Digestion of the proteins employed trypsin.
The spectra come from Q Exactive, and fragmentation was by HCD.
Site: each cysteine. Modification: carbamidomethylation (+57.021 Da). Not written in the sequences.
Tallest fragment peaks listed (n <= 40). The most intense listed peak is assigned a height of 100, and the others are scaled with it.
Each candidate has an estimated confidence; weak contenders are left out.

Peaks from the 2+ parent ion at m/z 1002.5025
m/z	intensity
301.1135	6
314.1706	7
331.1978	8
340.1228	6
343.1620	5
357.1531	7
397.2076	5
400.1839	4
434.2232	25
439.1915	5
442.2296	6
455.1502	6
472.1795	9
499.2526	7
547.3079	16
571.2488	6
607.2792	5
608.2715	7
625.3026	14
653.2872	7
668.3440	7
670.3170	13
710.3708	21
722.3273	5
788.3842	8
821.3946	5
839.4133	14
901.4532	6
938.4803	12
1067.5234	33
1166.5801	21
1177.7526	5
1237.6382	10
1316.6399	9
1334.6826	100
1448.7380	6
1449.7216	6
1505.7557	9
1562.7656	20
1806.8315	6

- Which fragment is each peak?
  434.2232	y4
547.3079	y5 +L
710.3708	y6 +Y
839.4133	y7 +E
938.4803	y8 +V
1067.5234	y9 +E
1237.6382	y11 +AV
1334.6826	y12 +P
1448.7380	y13 +N
1505.7557	y14 +G
1562.7656	y15 +G
314.1706	b3 +VVD
442.2296	b4 +Q
499.2526	b5 +G
670.3170	b7 +GN
653.2872	b7-NH3
301.1135	int(DQG)
343.1620	int(VDQ)
357.1531	int(QGGN)
397.2076	int(PAVE)
400.1839	int(VDQG)

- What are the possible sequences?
  VVDQGGNPAVEVEYLGETK
P(correct): 0.99
Close rivals: -

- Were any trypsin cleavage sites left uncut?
  It has none.

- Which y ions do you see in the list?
  y4, y5, y6, y7, y8, y9, y11, y12, y13, y14 and y15.

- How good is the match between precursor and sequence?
  +2.8 ppm, based on a calculated m/z of 1002.4997.

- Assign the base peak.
  The peak at m/z 1334.6826 is y12: the last 12 residues (PAVEVEYLGETK), charge 1+.